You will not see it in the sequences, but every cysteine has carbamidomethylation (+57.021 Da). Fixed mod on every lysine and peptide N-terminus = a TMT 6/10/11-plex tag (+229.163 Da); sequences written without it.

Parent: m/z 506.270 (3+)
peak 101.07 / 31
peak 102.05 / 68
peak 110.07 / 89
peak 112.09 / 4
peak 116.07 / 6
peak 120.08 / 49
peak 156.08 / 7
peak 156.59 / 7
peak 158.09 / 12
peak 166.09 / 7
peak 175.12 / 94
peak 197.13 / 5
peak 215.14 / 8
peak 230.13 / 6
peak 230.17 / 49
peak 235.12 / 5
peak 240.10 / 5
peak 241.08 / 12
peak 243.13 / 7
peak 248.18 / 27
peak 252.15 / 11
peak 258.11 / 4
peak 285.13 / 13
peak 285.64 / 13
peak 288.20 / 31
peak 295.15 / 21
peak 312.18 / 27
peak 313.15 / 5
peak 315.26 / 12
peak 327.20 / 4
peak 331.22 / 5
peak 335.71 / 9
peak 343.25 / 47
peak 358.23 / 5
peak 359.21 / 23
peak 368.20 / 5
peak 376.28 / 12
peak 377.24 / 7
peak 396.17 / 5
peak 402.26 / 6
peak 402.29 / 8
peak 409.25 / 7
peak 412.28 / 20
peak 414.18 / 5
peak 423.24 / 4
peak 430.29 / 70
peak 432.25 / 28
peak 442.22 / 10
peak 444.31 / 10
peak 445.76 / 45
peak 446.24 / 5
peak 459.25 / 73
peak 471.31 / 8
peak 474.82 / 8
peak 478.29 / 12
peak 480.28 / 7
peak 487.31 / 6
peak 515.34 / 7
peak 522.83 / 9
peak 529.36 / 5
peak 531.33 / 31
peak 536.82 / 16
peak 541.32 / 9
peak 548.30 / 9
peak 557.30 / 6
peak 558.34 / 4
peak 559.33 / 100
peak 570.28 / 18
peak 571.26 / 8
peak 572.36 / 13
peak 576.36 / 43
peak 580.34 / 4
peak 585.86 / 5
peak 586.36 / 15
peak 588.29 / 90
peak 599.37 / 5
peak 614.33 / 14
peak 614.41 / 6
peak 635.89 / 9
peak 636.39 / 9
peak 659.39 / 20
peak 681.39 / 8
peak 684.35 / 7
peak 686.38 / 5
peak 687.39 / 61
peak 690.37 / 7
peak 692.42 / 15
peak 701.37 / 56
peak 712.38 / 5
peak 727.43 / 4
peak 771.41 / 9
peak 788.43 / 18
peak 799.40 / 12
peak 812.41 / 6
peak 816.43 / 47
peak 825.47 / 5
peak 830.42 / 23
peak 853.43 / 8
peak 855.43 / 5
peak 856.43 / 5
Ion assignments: 175.12 -> y1, 312.18 -> y2, 156.59 -> y2++, 459.25 -> y3, 230.13 -> y3++, 588.29 -> y4, 701.37 -> y5, 830.42 -> y6, 343.25 -> b1, 430.29 -> b2, 559.33 -> b3, 687.39 -> b4, 816.43 -> b5, 158.09 -> y1-NH3, 295.15 -> y2-NH3, 442.22 -> y3-NH3, 570.28 -> y4-H2O, 571.26 -> y4-NH3, 285.64 -> y4-H2O++, 684.35 -> y5-NH3, 812.41 -> y6-H2O, 412.28 -> b2-H2O, 541.32 -> b3-H2O, 799.40 -> b5-NH3, 315.26 -> a1, 402.29 -> a2, 531.33 -> a3, 659.39 -> a4, 788.43 -> a5, 215.14 -> int(EL-CO), 240.10 -> int(EQ-H2O), 243.13 -> int(EL), 258.11 -> int(EQ), 285.13 -> int(FH), 396.17 -> int(EFH-H2O), 414.18 -> int(EFH), 101.07 -> immonium Q, 102.05 -> immonium E, 110.07 -> immonium H, 112.09 -> immonium R-NH3, 120.08 -> immonium F, 230.17 -> tag ion
Likeliest peptide: LSEQELEFHR
Confidence: 99%
Modified residues: only the fixed ones
Molecular formula: C64[13C]4H106N17[15N]O21
Calculated monoisotopic mass: 1515.7884 Da
Intensity explained: 68%
Backbone bonds with an ion: 9 of 9
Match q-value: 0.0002
Protein's organism: Rattus norvegicus
Measured neutral mass: 1515.788 Da
Residues the ladder does not order: none

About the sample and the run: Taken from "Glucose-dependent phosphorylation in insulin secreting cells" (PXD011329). The material is from Rattus norvegicus. Sample details: strain: INS-1E; material: cell lysate; medium: Krebs-Ringer bicarbonate HEPES buffer; multiplexed conditions: high glucose 16.7 mM and low glucose 2.5 mM at 5, 30 and 60 min. Proteins were digested with trypsin. Mass spectrometer used: LTQ Orbitrap Elite.